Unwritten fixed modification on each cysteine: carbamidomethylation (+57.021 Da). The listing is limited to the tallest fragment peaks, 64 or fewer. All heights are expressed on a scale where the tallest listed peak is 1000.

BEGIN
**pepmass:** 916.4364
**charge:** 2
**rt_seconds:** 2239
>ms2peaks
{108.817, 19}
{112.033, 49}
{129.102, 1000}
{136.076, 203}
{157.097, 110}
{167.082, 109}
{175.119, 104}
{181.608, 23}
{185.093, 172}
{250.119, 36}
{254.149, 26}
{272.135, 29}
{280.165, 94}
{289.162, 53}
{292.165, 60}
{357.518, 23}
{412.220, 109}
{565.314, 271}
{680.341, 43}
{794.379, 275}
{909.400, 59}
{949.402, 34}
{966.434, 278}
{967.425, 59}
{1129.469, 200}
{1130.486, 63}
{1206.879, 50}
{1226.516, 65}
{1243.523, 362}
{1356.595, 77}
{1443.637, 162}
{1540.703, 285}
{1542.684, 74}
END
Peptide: YKPSINYGDNDYLNR (98%)
PTMs: none | Calculated monoisotopic mass: 1830.8537 Da | Precursor error: +2.5 ppm | Matched intensity: 67% | Residues whose order the peaks leave open: Y1-K2, Y12-L13
Annotation: 136.08: Imm-Y | 157.10: internal PS-CO | 167.08: internal PS-H2O | 175.12: y(1) | 185.09: internal PS | 272.14: y(2)-NH3 | 289.16: y(2) | 292.17: b(2) | 412.22: internal PSIN | 565.31: y(4) | 680.34: y(5) | 794.38: y(6) | 909.40: y(7) | 949.40: y(8)-NH3 | 966.43: y(8) | 1129.47: y(9) | 1226.52: y(10)-NH3 | 1243.52: y(10) | 1356.60: y(11) | 1443.64: y(12) | 1540.70: y(13)

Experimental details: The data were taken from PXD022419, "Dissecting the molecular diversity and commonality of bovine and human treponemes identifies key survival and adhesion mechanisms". Proteins were subjected to digestion with trypsin. Measurements were performed with Q Exactive as the instrument.